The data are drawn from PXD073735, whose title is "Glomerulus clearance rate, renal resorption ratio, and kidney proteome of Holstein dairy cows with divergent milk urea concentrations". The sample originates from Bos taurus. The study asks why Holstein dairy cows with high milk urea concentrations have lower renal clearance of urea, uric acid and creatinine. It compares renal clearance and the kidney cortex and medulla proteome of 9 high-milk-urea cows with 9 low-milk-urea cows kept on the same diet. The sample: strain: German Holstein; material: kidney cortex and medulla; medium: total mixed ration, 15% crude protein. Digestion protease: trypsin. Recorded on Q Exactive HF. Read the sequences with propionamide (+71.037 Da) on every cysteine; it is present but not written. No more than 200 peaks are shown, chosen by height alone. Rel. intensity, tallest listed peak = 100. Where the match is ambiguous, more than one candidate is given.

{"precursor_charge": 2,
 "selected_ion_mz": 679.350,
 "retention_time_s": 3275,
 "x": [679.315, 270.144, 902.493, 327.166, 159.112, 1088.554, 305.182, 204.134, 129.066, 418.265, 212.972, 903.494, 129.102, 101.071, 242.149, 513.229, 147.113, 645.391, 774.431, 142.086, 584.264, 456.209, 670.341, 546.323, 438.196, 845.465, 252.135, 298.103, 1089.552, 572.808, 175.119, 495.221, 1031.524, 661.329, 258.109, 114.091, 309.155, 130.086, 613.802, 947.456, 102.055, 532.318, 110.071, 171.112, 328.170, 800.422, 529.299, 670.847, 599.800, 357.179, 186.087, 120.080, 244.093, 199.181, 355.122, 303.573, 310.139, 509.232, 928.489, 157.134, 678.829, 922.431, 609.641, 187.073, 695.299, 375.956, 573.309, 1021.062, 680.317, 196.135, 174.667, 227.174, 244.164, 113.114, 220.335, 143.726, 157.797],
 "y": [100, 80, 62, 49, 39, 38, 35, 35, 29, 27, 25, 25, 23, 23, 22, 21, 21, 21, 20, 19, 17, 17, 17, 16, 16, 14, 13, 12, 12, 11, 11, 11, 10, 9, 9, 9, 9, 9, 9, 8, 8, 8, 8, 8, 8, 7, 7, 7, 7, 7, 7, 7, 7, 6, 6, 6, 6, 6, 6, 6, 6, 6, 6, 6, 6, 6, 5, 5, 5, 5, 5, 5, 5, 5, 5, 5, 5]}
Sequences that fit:
1. [Formyl]-LQGEGAEVQLTGK [0.90]
PTMs: formylation on the N-terminus | Calculated mass: 1356.6885 Da | Share of listed intensity explained: 68% | Backbone bonds with an ion: 12 of 12 | Source protein: L-serine deaminase (SDSL, A5PKH5) | Residues: 106-118 | Observed mass: 1356.685 Da
Interpreted peaks:
ion	m/z
imm. Q	101.071
imm. E	102.055
a1	114.091
GA internal	129.066
y1-H2O	129.102
y1-NH3	130.086
b1	142.086
y1	147.113
QG internal	186.087
GE internal	187.073
y2	204.134
a2	242.149
GEG internal	244.093
b2-H2O	252.135
EGA internal	258.109
b2	270.144
y3	305.182
b3-H2O	309.155
b3-NH3	310.139
b3	327.166
b3 13C	328.170
EVQ internal	357.179
y4	418.265
b4-H2O	438.196
b4	456.209
b5-H2O	495.221
b5	513.229
y5-NH3	529.299
y5	546.323
b6	584.264
y12-H2O 2+	599.800
y6	645.391
p-H2O 2+	670.341
p-H2O 2+ 13C	670.847
b7-H2O	695.299
y7	774.431
y8	845.465
y9	902.493
y9 13C	903.494
b9-H2O	922.431
y10	1031.524
y11	1088.554
y11 13C	1089.552